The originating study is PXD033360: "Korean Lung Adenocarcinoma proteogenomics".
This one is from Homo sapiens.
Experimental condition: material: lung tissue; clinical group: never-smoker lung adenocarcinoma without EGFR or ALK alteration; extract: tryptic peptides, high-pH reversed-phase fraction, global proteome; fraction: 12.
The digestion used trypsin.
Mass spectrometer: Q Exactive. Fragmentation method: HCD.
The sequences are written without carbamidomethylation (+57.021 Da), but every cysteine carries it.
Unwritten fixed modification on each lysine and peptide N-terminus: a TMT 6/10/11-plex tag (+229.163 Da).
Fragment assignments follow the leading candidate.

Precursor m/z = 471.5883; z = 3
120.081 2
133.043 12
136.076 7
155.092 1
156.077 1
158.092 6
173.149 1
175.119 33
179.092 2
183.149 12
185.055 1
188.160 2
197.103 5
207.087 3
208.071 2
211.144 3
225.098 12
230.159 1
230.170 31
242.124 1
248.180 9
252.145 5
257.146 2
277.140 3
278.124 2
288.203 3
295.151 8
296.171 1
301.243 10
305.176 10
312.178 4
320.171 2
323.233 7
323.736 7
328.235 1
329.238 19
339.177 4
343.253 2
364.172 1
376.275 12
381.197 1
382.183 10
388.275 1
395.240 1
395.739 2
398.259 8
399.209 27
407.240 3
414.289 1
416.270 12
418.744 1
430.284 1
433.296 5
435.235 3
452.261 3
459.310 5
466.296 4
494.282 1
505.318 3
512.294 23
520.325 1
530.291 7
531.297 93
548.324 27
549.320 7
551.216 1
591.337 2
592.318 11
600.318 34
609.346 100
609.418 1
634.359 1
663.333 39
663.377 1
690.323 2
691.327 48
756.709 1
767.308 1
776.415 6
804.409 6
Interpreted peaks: y1+ +R = 175.119, y2+ +H = 312.178, y3+ +S = 399.209, y4+ +L = 512.294, y5+ +P = 609.346, y5++ = 305.176, b1+ +V = 329.238, b2+ +S = 416.270, b3+ +D = 531.297, b4+ +C = 691.327, b5+ +I = 804.409, y1-NH3+ = 158.092, y2-NH3+ = 295.151, y3-H2O+ = 381.197, y3-NH3+ = 382.183, y4-H2O+ = 494.282, y5-H2O+ = 591.337, y5-NH3+ = 592.318, y5-H2O++ = 296.171, b2-H2O+ = 398.259, a1+ = 301.243, a2+ = 388.275, a4+ = 663.333, a5+ = 776.415, internal-IP-CO = 183.149, internal-SH-CO = 197.103, internal-SH-H2O = 207.087, internal-IP = 211.144, internal-SH = 225.098, internal-PLSH = 435.235, C(cam) immonium = 133.043, intact tag = 230.170
Sequence: VSDCIPLSHR (confident, 99%)
Chemical formula: C57[13C]4H102N17[15N]O18S
Calculated monoisotopic mass: 1411.7445 Da
Explained intensity: 74%
Backbone bonds with an ion: 9 of 9
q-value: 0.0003
Residues the ladder does not order: none